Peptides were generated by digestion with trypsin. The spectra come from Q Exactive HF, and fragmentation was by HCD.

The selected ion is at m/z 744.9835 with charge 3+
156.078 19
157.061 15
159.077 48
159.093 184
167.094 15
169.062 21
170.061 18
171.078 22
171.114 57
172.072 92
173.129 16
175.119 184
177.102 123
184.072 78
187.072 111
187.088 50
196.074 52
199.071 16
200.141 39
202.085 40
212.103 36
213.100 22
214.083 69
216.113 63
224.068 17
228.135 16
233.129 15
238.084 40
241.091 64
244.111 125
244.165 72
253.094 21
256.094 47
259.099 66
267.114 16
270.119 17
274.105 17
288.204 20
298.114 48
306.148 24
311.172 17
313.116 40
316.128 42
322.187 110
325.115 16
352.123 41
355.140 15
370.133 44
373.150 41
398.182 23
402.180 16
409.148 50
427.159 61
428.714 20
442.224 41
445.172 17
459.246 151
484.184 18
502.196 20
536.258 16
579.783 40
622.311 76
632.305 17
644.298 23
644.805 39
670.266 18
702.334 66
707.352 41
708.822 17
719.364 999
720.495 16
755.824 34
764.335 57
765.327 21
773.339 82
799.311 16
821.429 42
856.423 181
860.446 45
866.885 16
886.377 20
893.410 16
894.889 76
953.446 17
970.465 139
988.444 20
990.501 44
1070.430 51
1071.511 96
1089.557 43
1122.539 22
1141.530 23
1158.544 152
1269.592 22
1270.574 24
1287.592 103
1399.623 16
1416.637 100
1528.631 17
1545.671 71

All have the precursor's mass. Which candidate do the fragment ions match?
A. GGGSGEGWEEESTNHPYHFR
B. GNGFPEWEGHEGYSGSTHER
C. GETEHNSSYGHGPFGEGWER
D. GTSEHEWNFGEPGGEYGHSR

(A)
For the b and y ions, the match counts are 23 for A, 3 for B, 2 for C and 2 for D.

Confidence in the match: 0.99
Marked peaks:
| m/z | ion |
|---|---|
| 159.08 | internal-GE-28 |
| 159.09 | imm. W |
| 169.06 | internal-GE-18 |
| 172.07 | b3 |
| 175.12 | y1 |
| 184.07 | internal-GGS-18 |
| 187.07 | internal-GE |
| 202.09 | internal-GGS |
| 241.09 | b4-18 |
| 256.09 | internal-SGE-18 |
| 274.11 | internal-SGE |
| 298.11 | b5-18 |
| 316.13 | b5 |
| 322.19 | y2 |
| 355.14 | internal-EGW-18 |
| 373.15 | internal-EGW |
| 398.18 | internal-HPY |
| 427.16 | b6-18 |
| 428.71 | y6(2+) |
| 442.22 | y3-17 |
| 445.17 | b6 |
| 459.25 | y3 |
| 484.18 | b7-18 |
| 502.20 | b7 |
| 536.26 | y8(2+) |
| 579.78 | y9(2+) |
| 622.31 | y4 |
| 644.30 | y10(2+) |
| 670.27 | b8-18 |
| 702.33 | y5-17 |
| 708.82 | y11(2+) |
| 719.36 | y5 |
| 764.34 | y12-18(2+) |
| 773.34 | y12(2+) |
| 799.31 | b9-18 |
| 856.42 | y6 |
| 886.38 | y14-17(2+) |
| 894.89 | y14(2+) |
| 953.45 | y7-17 |
| 970.47 | y7 |
| 1071.51 | y8 |
| 1141.53 | y9-17 |
| 1158.54 | y9 |
| 1269.59 | y10-18 |
| 1270.57 | y10-17 |
| 1287.59 | y10 |
| 1399.62 | y11-17 |
| 1416.64 | y11 |
| 1528.63 | y12-17 |
| 1545.67 | y12 |